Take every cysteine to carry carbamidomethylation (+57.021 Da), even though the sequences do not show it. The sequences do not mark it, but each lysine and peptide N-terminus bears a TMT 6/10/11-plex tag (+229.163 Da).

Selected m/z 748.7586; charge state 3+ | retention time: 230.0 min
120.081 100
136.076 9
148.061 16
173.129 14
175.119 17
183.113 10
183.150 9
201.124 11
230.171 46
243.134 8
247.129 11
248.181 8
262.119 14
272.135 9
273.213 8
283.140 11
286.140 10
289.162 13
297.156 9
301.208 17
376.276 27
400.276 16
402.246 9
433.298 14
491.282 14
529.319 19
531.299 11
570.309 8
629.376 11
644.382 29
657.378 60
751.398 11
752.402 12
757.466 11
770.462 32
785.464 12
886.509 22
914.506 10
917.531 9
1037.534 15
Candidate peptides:
  AVEQLFNVTVEGVQVLNR | very high
Share of listed intensity explained: 64% | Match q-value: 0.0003 | Residues whose order the peaks leave open: N7-V10, G12-V13, Q14-V15
Peak labels: 175.119 is y1, 289.162 is y2, 402.246 is y3, 629.376 is y5, 785.464 is y7, 914.506 is y8, 301.208 is b1, 400.276 is b2, 529.319 is b3, 657.378 is b4, 770.462 is b5, 917.531 is b6, 272.135 is y2-NH3, 273.213 is a1, 173.129 is VT-CO internal, 183.113 is VT-H2O internal, 201.124 is VT internal, 262.119 is FN internal, 286.140 is VEG internal, 120.081 is imm(F), 230.171 is whole tag

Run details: Cleavage enzyme: trypsin. Data were collected with HCD fragmentation on Q Exactive HF.